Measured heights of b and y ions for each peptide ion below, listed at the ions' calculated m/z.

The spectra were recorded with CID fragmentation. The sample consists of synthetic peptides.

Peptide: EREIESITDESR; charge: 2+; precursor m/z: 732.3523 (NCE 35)
pico 667.8309 intens. 100.0 = y11++
pico 1073.5110 intens. 54.0 = b9
pico 391.1936 intens. 31.0 = y3
pico 1202.5536 intens. 28.0 = b10
pico 807.3843 intens. 22.0 = y7
pico 657.3203 intens. 19.0 = b5
pico 1049.5110 intens. 17.0 = y9
pico 936.4269 intens. 16.0 = y8
pico 262.1510 intens. 15.0 = y2
pico 601.7804 intens. 12.0 = b10++
pico 607.2682 intens. 12.0 = y5
pico 589.7804 intens. 8.0 = y10++
pico 720.3522 intens. 8.0 = y6
pico 1178.5536 intens. 8.0 = y10
pico 372.6798 intens. 7.0 = b6++
pico 528.2776 intens. 7.0 = b4
pico 1289.5856 intens. 6.0 = b11
pico 525.2591 intens. 5.0 = y9++
pico 645.2964 intens. 5.0 = b11++
pico 415.1936 intens. 4.0 = b3
pico 468.7171 intens. 3.0 = y8++
pico 506.2205 intens. 3.0 = y4
pico 958.4840 intens. 3.0 = b8
pico 286.1510 intens. 2.0 = b2
pico 429.2218 intens. 2.0 = b7++
pico 479.7456 intens. 2.0 = b8++
pico 857.4363 intens. 2.0 = b7
pico 404.1958 intens. 1.0 = y7++
pico 537.2591 intens. 1.0 = b9++

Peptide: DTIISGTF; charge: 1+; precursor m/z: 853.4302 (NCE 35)
pico 688.3512 intens. 100.0 = b7
pico 443.2500 intens. 26.0 = b4
pico 524.2715 intens. 24.0 = y5
pico 530.2820 intens. 19.0 = b5
pico 587.3035 intens. 14.0 = b6
pico 330.1660 intens. 12.0 = b3
pico 411.1874 intens. 6.0 = y4
pico 637.3555 intens. 5.0 = y6

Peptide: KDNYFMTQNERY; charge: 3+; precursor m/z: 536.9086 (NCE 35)
pico 714.3223 intens. 100.0 = b11++
pico 581.2678 intens. 91.4 = y4
pico 405.6907 intens. 62.8 = y6++
pico 450.6996 intens. 60.0 = b7++
pico 799.3444 intens. 51.4 = b6
pico 668.3038 intens. 48.6 = b5
pico 467.2249 intens. 34.3 = y3
pico 709.3264 intens. 34.3 = y5
pico 471.2109 intens. 25.7 = y7++
pico 514.7289 intens. 25.7 = b8++
pico 571.7504 intens. 25.7 = b9++
pico 810.3741 intens. 25.7 = y6
pico 355.1668 intens. 20.0 = y5++
pico 521.2354 intens. 20.0 = b4
pico 182.0812 intens. 14.3 = y1
pico 636.2717 intens. 14.3 = b10++
pico 338.1823 intens. 11.4 = y2
pico 400.1758 intens. 11.4 = b6++
pico 544.7451 intens. 8.6 = y8++
pico 900.3920 intens. 8.6 = b7
pico 291.1375 intens. 5.7 = y4++
pico 334.6556 intens. 5.7 = b5++
pico 740.8117 intens. 5.7 = y11++
pico 358.1721 intens. 2.9 = b3
pico 626.2768 intens. 2.9 = y9++
pico 683.2982 intens. 2.9 = y10++
pico 941.4146 intens. 2.9 = y7
pico 1028.4506 intens. 2.9 = b8

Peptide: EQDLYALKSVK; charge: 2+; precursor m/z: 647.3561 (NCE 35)
pico 808.4927 intens. 100.0 = y7
pico 461.3082 intens. 60.0 = y4
pico 1036.6038 intens. 60.0 = y9
pico 574.3923 intens. 55.0 = y5
pico 921.5768 intens. 41.0 = y8
pico 333.2133 intens. 37.0 = y3
pico 582.8348 intens. 34.0 = y10++
pico 518.8055 intens. 17.0 = y9++
pico 833.4039 intens. 17.0 = b7
pico 1147.5994 intens. 15.0 = b10
pico 373.1354 intens. 9.0 = b3
pico 481.2531 intens. 8.0 = b8++
pico 258.1085 intens. 7.0 = b2
pico 720.3199 intens. 6.0 = b6
pico 486.2195 intens. 5.0 = b4
pico 246.1812 intens. 4.0 = y2
pico 961.4989 intens. 4.0 = b8
pico 1048.5310 intens. 4.0 = b9
pico 404.7500 intens. 3.0 = y7++
pico 524.7691 intens. 2.0 = b9++

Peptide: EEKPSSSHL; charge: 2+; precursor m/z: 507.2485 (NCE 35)
pico 627.3097 intens. 100.0 = y6
pico 441.7012 intens. 66.7 = b8++
pico 443.2249 intens. 50.0 = y4
pico 378.2060 intens. 33.3 = y7++

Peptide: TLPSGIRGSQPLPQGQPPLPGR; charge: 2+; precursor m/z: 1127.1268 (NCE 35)
pico 1046.5741 intens. 100.0 = y10
pico 1617.8707 intens. 98.8 = b16
pico 1256.7109 intens. 85.2 = y12
pico 636.3828 intens. 79.0 = y6
pico 1528.8230 intens. 70.4 = y15
pico 1094.5953 intens. 59.3 = b11
pico 1020.0609 intens. 43.2 = y20++
pico 1011.5602 intens. 42.0 = b20++
pico 1207.6793 intens. 39.5 = b12
pico 997.5425 intens. 38.3 = b10
pico 1076.6029 intens. 29.6 = y21++
pico 1925.0603 intens. 29.6 = b19
pico 821.4628 intens. 23.5 = y8
pico 725.4304 intens. 19.8 = b7
pico 928.0185 intens. 19.8 = y18++
pico 1432.7906 intens. 14.8 = b14
pico 1471.8016 intens. 14.8 = y14
pico 1489.8121 intens. 14.8 = b15
pico 869.4839 intens. 11.1 = b9
pico 764.4413 intens. 8.6 = y7
pico 842.9657 intens. 8.6 = y16++
pico 1159.6582 intens. 8.6 = y11
pico 899.5078 intens. 7.4 = y17++
pico 971.5345 intens. 7.4 = y19++
pico 1040.0709 intens. 7.4 = b21++
pico 1384.7695 intens. 7.4 = y13
pico 949.5214 intens. 6.2 = y9
pico 539.3300 intens. 4.9 = y5
pico 782.4519 intens. 4.9 = b8
pico 857.9654 intens. 4.9 = b17++
pico 906.4918 intens. 4.9 = b18++
pico 963.0338 intens. 4.9 = b19++
pico 329.1932 intens. 3.7 = y3
pico 1304.7321 intens. 3.7 = b13
pico 1714.9235 intens. 3.7 = b17
pico 442.2773 intens. 2.5 = y4
pico 569.3293 intens. 2.5 = b6
pico 604.3433 intens. 2.5 = b12++
pico 692.8884 intens. 2.5 = y13++
pico 736.4044 intens. 2.5 = y14++
pico 745.4097 intens. 2.5 = b15++

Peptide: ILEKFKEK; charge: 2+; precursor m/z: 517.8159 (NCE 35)
pico 808.4564 intens. 100.0 = y6
pico 461.2738 intens. 79.0 = y7++
pico 227.1754 intens. 36.0 = b2
pico 679.4138 intens. 35.0 = y5
pico 551.3188 intens. 32.0 = y4
pico 404.2504 intens. 29.0 = y3
pico 888.5189 intens. 28.0 = b7
pico 631.3813 intens. 18.0 = b5
pico 759.4763 intens. 18.0 = b6
pico 276.1554 intens. 15.0 = y2
pico 356.2180 intens. 13.0 = b3
pico 921.5404 intens. 12.0 = y7
pico 484.3130 intens. 10.0 = b4
pico 444.7631 intens. 7.0 = b7++
pico 242.6601 intens. 3.0 = b4++
pico 340.2105 intens. 3.0 = y5++
pico 147.1128 intens. 2.0 = y1

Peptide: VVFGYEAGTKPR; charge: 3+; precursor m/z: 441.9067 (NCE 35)
pico 563.2880 intens. 100.0 = y10++
pico 199.1441 intens. 55.0 = b2
pico 489.7538 intens. 22.0 = y9++
pico 612.8222 intens. 15.0 = y11++
pico 200.6370 intens. 6.0 = y3++
pico 315.1901 intens. 5.0 = y6++
pico 346.2125 intens. 5.0 = b3
pico 403.2340 intens. 2.0 = b4
pico 461.2431 intens. 2.0 = y8++

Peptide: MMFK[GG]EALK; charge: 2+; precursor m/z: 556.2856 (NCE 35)
pico 849.4828 intens. 100.0 = y6
pico 425.2451 intens. 48.0 = y6++
pico 702.4145 intens. 32.0 = y5
pico 965.4583 intens. 25.0 = b7
pico 490.7653 intens. 24.0 = y7++
pico 263.0883 intens. 21.0 = b2
pico 460.2766 intens. 17.0 = y4
pico 980.5234 intens. 17.0 = y7
pico 852.3743 intens. 9.0 = b6
pico 331.2340 intens. 8.0 = y3
pico 410.1566 intens. 8.0 = b3
pico 652.2946 intens. 8.0 = b4
pico 260.1969 intens. 6.0 = y2
pico 781.3372 intens. 6.0 = b5
pico 426.6908 intens. 2.0 = b6++
pico 483.2328 intens. 1.0 = b7++

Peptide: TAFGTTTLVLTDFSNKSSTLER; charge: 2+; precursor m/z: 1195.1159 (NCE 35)
pico 1168.5957 intens. 100.0 = y10
pico 1497.7544 intens. 76.3 = y13
pico 1384.6703 intens. 65.8 = y12
pico 1109.0735 intens. 44.7 = y20++
pico 1596.8228 intens. 42.1 = y14
pico 1021.5273 intens. 39.5 = y9
pico 1283.6227 intens. 39.5 = y11
pico 1106.6093 intens. 31.6 = b11
pico 692.3574 intens. 23.7 = y6
pico 905.9809 intens. 23.7 = y16++
pico 934.4952 intens. 21.1 = y8
pico 986.9968 intens. 18.4 = b19++
pico 1035.5393 intens. 18.4 = y19++
pico 1108.0601 intens. 18.4 = b21++
pico 820.4523 intens. 15.8 = y7
pico 892.4775 intens. 15.8 = b9
pico 956.5048 intens. 15.8 = y17++
pico 1005.5615 intens. 15.8 = b10
pico 1144.5920 intens. 15.8 = y21++
pico 1709.9069 intens. 15.8 = y15
pico 579.2773 intens. 13.2 = b6
pico 849.4409 intens. 10.5 = b16++
pico 1810.9545 intens. 10.5 = y16
pico 518.2933 intens. 7.9 = y4
pico 605.3253 intens. 7.9 = y5
pico 642.3149 intens. 7.9 = y11++
pico 749.3808 intens. 7.9 = y13++
pico 793.4091 intens. 7.9 = b8
pico 798.9150 intens. 7.9 = y14++
pico 892.9569 intens. 7.9 = b17++
pico 936.4729 intens. 7.9 = b18++
pico 1043.5388 intens. 7.9 = b20++
pico 1221.6361 intens. 7.9 = b12
pico 1368.7046 intens. 7.9 = b13
pico 1569.7795 intens. 7.9 = b15
pico 417.2456 intens. 5.3 = y3
pico 1697.8745 intens. 5.3 = b16
pico 1912.0022 intens. 5.3 = y17
pico 855.4570 intens. 2.6 = y15++
pico 1784.9065 intens. 2.6 = b17

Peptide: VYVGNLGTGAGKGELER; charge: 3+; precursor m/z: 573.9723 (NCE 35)
pico 729.3890 intens. 100.0 = y15++
pico 679.8548 intens. 30.0 = y14++
pico 263.1390 intens. 10.0 = b2
pico 810.9207 intens. 8.0 = y16++
pico 537.7805 intens. 6.0 = y11++
pico 651.3441 intens. 3.0 = y13++
pico 362.2074 intens. 2.0 = b3
pico 594.3226 intens. 2.0 = y12++

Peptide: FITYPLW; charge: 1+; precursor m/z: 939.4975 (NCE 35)
pico 415.2340 intens. 100.0 = y3
pico 735.4076 intens. 31.0 = b6
pico 578.2973 intens. 18.0 = y4
pico 679.3450 intens. 14.0 = y5
pico 525.2708 intens. 7.0 = b4
pico 622.3235 intens. 6.0 = b5
pico 318.1812 intens. 5.0 = y2
pico 792.4291 intens. 4.0 = y6
pico 362.2074 intens. 2.0 = b3

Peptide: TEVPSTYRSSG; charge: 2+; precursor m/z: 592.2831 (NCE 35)
pico 854.4003 intens. 100.0 = y8
pico 231.0975 intens. 37.0 = b2
pico 330.1660 intens. 32.0 = b3
pico 477.2380 intens. 32.0 = y9++
pico 427.7038 intens. 23.0 = y8++
pico 953.4687 intens. 14.0 = y9
pico 569.2678 intens. 7.0 = y5
pico 406.2045 intens. 4.0 = y4
pico 554.7671 intens. 4.0 = b10++
pico 511.2511 intens. 2.0 = b9++
pico 615.2985 intens. 2.0 = b6
pico 670.3155 intens. 2.0 = y6
pico 757.3475 intens. 2.0 = y7
pico 285.1375 intens. 1.0 = y5++
pico 778.3618 intens. 1.0 = b7
pico 934.4629 intens. 1.0 = b8

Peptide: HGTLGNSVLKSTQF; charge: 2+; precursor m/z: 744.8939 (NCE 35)
pico 662.3544 intens. 100.0 = b13++
pico 879.4683 intens. 58.0 = b9
pico 610.3195 intens. 47.0 = y5
pico 723.4036 intens. 42.0 = y6
pico 1007.5632 intens. 30.0 = b10
pico 766.3842 intens. 27.0 = b8
pico 1080.5684 intens. 27.0 = y10
pico 540.7878 intens. 19.0 = y10++
pico 1195.6429 intens. 17.0 = b12
pico 580.2838 intens. 16.0 = b6
pico 296.1353 intens. 15.0 = b3
pico 409.2194 intens. 14.0 = b4
pico 598.3251 intens. 13.0 = b12++
pico 909.5040 intens. 13.0 = y8
pico 667.3158 intens. 12.0 = b7
pico 294.1448 intens. 9.0 = y2
pico 466.2408 intens. 8.0 = b5
pico 822.4720 intens. 8.0 = y7
pico 1023.5469 intens. 8.0 = y9
pico 1193.6525 intens. 8.0 = y11
pico 482.2245 intens. 7.0 = y4
pico 647.8537 intens. 7.0 = y12++
pico 395.1925 intens. 6.0 = y3
pico 411.7396 intens. 6.0 = y7++
pico 547.8013 intens. 6.0 = b11++
pico 597.3299 intens. 6.0 = y11++
pico 676.3644 intens. 5.0 = y13++
pico 1094.5953 intens. 5.0 = b11
pico 383.6957 intens. 4.0 = b8++
pico 504.2853 intens. 4.0 = b10++
pico 512.2771 intens. 4.0 = y9++
pico 334.1616 intens. 2.0 = b7++
pico 440.2378 intens. 2.0 = b9++
pico 455.2556 intens. 1.0 = y8++